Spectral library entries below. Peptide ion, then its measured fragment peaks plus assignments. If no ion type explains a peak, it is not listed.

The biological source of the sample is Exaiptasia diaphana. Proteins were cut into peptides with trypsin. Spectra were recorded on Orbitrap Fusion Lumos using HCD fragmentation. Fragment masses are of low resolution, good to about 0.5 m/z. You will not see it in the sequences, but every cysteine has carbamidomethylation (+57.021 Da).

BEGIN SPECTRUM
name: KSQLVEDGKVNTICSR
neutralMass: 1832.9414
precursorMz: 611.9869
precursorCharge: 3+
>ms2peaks
175.15; 23 y1+ / 216.16; 29 b2+ / 422.19; 30 y3+ /
489.46; 25 y8++ / 535.41; 25 y4+ / 636.41; 37 y5+ /
639.96; 26 y11++ / 689.62; 28 y12++ / 750.43; 100 y6+ /
751.49; 46 y6+ iso1 / 800.50; 25 b7+ / 849.48; 56 y7+ /
850.44; 32 y7+ iso1 / 853.76; 45 y15++ / 857.50; 20 b8+
END SPECTRUM
Estimated confidence: 99%

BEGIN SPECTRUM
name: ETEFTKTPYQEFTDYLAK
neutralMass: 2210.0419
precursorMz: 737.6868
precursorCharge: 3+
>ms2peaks
120.08; 100 immonium F / 129.11; 64 y1-H2O+ / 136.06; 54 immonium Y /
147.16; 39 y1+ / 203.13; 32 a2+ / 213.17; 47 b2-H2O+ /
331.31; 40 y3+ / 342.18; 36 b3-H2O+ / 494.37; 35 y4+ /
710.45; 69 y6+ / 711.37; 32 y6+ iso1 / 857.49; 55 y7+ /
986.50; 69 y8+ / 987.51; 34 y8+ iso1 / 1097.57; 34 b9+ /
1374.67; 48 y11+ / 1375.68; 35 y11+ iso1
END SPECTRUM
Estimated confidence: 99%

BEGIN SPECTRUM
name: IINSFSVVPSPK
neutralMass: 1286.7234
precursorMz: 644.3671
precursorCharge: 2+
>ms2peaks
120.13; 51 immonium F / 129.15; 100 y1-H2O+ / 147.13; 27 y1+ /
199.24; 61 a2+ / 226.11; 20 y2-H2O+ / 227.18; 25 b2+ /
244.18; 57 y2+ / 341.25; 19 b3+ / 400.23; 21 a4+ /
410.27; 16 b4-H2O+ or y4-H2O+ / 428.30; 40 y4+ or b4+ / 527.38; 17 y5+ /
626.41; 21 y6+ / 713.41; 25 y7+ / 860.57; 18 y8+ or b8+ /
929.54; 18 y9-H2O+ or a9+ / 947.54; 16 y9+ / 1061.59; 35 y10+ /
1062.63; 20 y10+ iso1
END SPECTRUM
Estimated confidence: 99%